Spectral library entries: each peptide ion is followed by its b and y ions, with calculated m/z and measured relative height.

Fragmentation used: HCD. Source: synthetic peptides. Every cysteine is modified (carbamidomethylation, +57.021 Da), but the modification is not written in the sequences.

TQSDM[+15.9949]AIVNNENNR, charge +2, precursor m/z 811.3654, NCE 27
175.119 5 = y(1)
230.114 45 = b(2)
289.162 4 = y(2)
317.146 10 = b(3)
403.205 12 = y(3)
432.173 6 = b(4)
532.247 7 = y(4)
579.208 5 = b(5)
646.290 20 = y(5)
650.245 15 = b(6)
696.812 4 = y(12)²⁺
760.333 65 = y(6)
760.842 4 = y(13)²⁺
763.329 10 = b(7)
859.402 100 = y(7)
862.398 5 = b(8)
972.486 43 = y(8)
1043.523 27 = y(9)
1190.558 12 = y(10)
1305.585 13 = y(11)
1392.617 49 = y(12)

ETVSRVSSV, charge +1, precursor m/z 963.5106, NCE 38
118.086 8 = y(1)
205.118 17 = y(2)
231.098 64 = b(2)
330.166 24 = b(3)
417.198 19 = b(4)
573.299 100 = b(5)
634.352 21 = y(6)
759.400 12 = b(7)
834.468 41 = y(8)
846.432 73 = b(8)

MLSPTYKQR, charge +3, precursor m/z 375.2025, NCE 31
175.119 30 = y(1)
245.132 7 = b(2)
297.672 7 = y(4)²⁺
303.178 23 = y(2)
348.195 18 = y(5)²⁺
396.722 100 = y(6)²⁺
431.272 34 = y(3)
440.238 47 = y(7)²⁺
594.336 70 = y(4)
695.383 79 = y(5)
792.436 49 = y(6)
879.468 8 = y(7)

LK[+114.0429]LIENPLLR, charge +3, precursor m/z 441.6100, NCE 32
175.119 15 = y(1)
249.674 41 = y(4)²⁺
288.203 29 = y(2)
356.229 17 = b(2)
401.287 34 = y(3)
469.313 29 = b(3)
498.340 100 = y(4)
582.397 17 = b(4)
612.383 16 = y(5)
711.440 12 = b(5)
741.425 6 = y(6)
825.483 6 = b(6)
854.509 1 = y(7)

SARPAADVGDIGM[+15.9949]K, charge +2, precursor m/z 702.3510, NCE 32
147.113 13 = y(1)
294.148 9 = y(2)
315.178 21 = b(3)
351.170 16 = y(3)
464.254 22 = y(4)
470.728 7 = b(10)²⁺
545.266 5 = y(11)²⁺
554.305 3 = b(6)
555.781 7 = b(12)²⁺
636.302 5 = y(6)
669.331 33 = b(7)
735.371 7 = y(7)
768.400 8 = b(8)
825.421 3 = b(9)
940.448 100 = b(10)
1053.532 18 = b(11)
1089.525 8 = y(11)
1110.554 22 = b(12)
1257.589 5 = b(13)

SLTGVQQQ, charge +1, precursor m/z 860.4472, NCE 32
147.076 100 = y(1)
201.123 28 = b(2)
275.135 59 = y(2)
302.171 27 = b(3)
359.193 55 = b(4)
403.194 49 = y(3)
458.261 60 = b(5)
586.320 17 = b(6)
660.331 24 = y(6)

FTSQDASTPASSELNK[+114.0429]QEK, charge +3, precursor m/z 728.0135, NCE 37
147.113 24 = y(1)
249.123 55 = b(2)
276.155 18 = y(2)
404.214 30 = y(3)
464.214 8 = b(4)
579.241 19 = b(5)
646.352 81 = y(4)
650.278 11 = b(6)
672.841 40 = y(11)²⁺
723.365 6 = y(12)²⁺
760.395 100 = y(5)
838.358 9 = b(8)
873.479 90 = y(6)
1002.521 37 = y(7)
1089.553 56 = y(8)
1176.585 74 = y(9)
1247.623 36 = y(10)
1344.675 87 = y(11)
1445.723 6 = y(12)
1532.755 5 = y(13)

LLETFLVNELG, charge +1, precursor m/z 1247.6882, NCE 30
227.175 31 = b(2)
356.218 27 = b(3)
457.266 42 = b(4)
604.334 100 = b(5)
717.418 49 = b(6)
816.487 27 = b(7)
930.529 8 = b(8)
1059.572 31 = b(9)

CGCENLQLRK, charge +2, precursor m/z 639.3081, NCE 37
147.113 28 = y(1)
218.059 75 = b(2)
303.214 47 = y(2)
378.090 75 = b(3)
416.298 41 = y(3)
507.133 12 = b(4)
530.782 20 = y(8)²⁺
544.357 76 = y(4)
559.293 12 = y(9)²⁺
657.441 40 = y(5)
771.484 100 = y(6)
900.526 83 = y(7)
1060.557 55 = y(8)
1117.578 50 = y(9)

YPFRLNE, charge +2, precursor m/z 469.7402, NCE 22
148.060 5 = y(1)
261.123 10 = b(2)
262.103 2 = y(2)
388.208 100 = y(6)²⁺
396.214 8 = b(6)²⁺
531.289 4 = y(4)
564.293 2 = b(4)
677.377 3 = b(5)
678.357 36 = y(5)
775.410 38 = y(6)
791.420 6 = b(6)

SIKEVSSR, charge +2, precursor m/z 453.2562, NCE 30
175.119 29 = y(1)
201.123 12 = b(2)
262.151 3 = y(2)
329.218 2 = b(3)
349.183 16 = y(3)
353.198 100 = y(6)²⁺
409.740 8 = y(7)²⁺
448.251 48 = y(4)
458.261 11 = b(4)
557.329 2 = b(5)
577.294 99 = y(5)
705.389 99 = y(6)

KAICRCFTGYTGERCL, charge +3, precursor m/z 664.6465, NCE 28
132.102 7 = y(1)
200.139 7 = b(2)
313.223 3 = b(3)
368.176 3 = y(6)²⁺
468.731 7 = b(7)²⁺
519.255 17 = b(8)²⁺
547.765 10 = b(9)²⁺
629.297 14 = b(10)²⁺
634.298 28 = y(5)
679.821 10 = b(11)²⁺
735.345 31 = y(6)
760.343 3 = y(12)²⁺
840.358 31 = y(13)²⁺
896.900 59 = y(14)²⁺
898.409 7 = y(7)
932.419 100 = y(15)²⁺
955.430 21 = y(8)
1056.478 7 = y(9)

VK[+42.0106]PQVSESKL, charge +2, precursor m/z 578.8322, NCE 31
260.197 1 = y(2)
270.181 45 = b(2)
347.229 3 = y(3)
444.245 18 = y(8)²⁺
476.271 1 = y(4)
529.298 6 = y(9)²⁺
563.304 8 = y(5)
662.372 7 = y(6)
790.430 2 = y(7)
887.483 100 = y(8)

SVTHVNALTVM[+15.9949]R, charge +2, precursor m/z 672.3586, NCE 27
175.119 12 = y(1)
187.108 12 = b(2)
288.155 6 = b(3)
322.154 5 = y(2)
421.223 7 = y(3)
425.214 56 = b(4)
522.270 20 = y(4)
524.283 60 = b(5)
528.785 79 = y(9)²⁺
579.308 100 = y(10)²⁺
628.843 6 = y(11)²⁺
635.354 19 = y(5)
638.326 14 = b(6)
706.392 20 = y(6)
709.363 13 = b(7)
820.435 97 = y(7)
822.447 11 = b(8)
919.503 53 = y(8)
923.495 4 = b(9)
1022.563 2 = b(10)
1056.562 12 = y(9)
1157.609 8 = y(10)
1169.598 2 = b(11)